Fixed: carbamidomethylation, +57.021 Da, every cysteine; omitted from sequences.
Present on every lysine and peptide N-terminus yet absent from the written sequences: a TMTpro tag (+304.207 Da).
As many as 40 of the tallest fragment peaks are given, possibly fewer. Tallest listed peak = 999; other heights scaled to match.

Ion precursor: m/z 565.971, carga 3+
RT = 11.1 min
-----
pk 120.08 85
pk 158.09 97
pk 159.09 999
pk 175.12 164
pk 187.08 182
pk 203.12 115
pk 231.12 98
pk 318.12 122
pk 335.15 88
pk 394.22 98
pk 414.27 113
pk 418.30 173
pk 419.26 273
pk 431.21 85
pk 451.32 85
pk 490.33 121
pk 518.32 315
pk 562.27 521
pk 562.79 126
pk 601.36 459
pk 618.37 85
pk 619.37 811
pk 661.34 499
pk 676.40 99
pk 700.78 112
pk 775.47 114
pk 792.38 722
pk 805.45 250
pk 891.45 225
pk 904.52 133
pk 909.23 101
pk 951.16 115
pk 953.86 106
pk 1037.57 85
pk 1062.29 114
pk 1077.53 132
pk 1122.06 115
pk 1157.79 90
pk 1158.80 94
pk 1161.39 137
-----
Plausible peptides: {"NVTWVMVNLCR": 0.99}
Molecular formula: C68[13C]7H123N19[15N]2O19S2
Monoisotopic mass: 1694.8921 Da
Matched intensity: 74%
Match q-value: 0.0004
Protein's organism: Homo sapiens
Assigned peaks:
m/z 158.09: y1-NH3
m/z 159.09: imm(W)
m/z 175.12: y1
m/z 203.12: internal VM-CO
m/z 231.12: internal VM
m/z 318.12: y2-NH3
m/z 335.15: y2
m/z 419.26: b1
m/z 431.21: y3-NH3
m/z 490.33: a2
m/z 518.32: b2
m/z 562.27: y4
m/z 601.36: b3-H2O
m/z 619.37: b3
m/z 661.34: y5
m/z 792.38: y6
m/z 805.45: b4
m/z 891.45: y7
m/z 904.52: b5
m/z 1077.53: y8

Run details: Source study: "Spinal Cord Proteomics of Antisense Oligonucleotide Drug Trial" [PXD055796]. The sample was obtained from Homo sapiens. The proteins underwent trypsin digestion. Fragmentation: HCD; instrument: Orbitrap Astral.